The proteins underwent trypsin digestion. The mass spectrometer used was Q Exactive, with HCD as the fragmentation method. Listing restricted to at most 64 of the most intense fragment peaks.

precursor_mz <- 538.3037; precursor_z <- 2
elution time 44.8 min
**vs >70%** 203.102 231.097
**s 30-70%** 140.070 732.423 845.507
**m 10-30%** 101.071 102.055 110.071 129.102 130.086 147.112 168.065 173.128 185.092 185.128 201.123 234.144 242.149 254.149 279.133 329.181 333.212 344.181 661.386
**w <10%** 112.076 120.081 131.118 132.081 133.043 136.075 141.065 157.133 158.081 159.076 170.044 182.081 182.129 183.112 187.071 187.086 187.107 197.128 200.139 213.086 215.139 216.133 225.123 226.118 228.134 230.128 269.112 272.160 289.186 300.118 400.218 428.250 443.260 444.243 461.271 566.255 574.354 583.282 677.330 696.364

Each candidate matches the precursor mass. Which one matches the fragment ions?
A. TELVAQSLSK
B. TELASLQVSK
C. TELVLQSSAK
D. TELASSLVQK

B: TELASLQVSK. Compare the matched b and y ions: 6 for A, 10 for B, 5 for C and 7 for D.

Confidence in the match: very strong
Assignments:
Q immonium 101.071
E immonium 102.055
y1-H2O 129.102
y1-NH3 130.086
int AS-H2O 141.065
y1 147.112
int LA-CO 157.133
int AS 159.076
int SL-CO 173.128
int SL-H2O 183.112
int LA 185.128
int VS 187.107
int QV-CO 200.139
int SL 201.123
a2 203.102
b2-H2O 213.086
y2-H2O 216.133
int QV 228.134
b2 231.097
y2 234.144
int LQ 242.149
int LAS-H2O 254.149
int LAS 272.160
int SLQ 329.181
y3 333.212
b3 344.181
int ASLQ 400.218
int SLQV 428.250
y4-H2O 443.260
y4-NH3 444.243
y4 461.271
y5 574.354
y6 661.386
y7 732.423
y8 845.507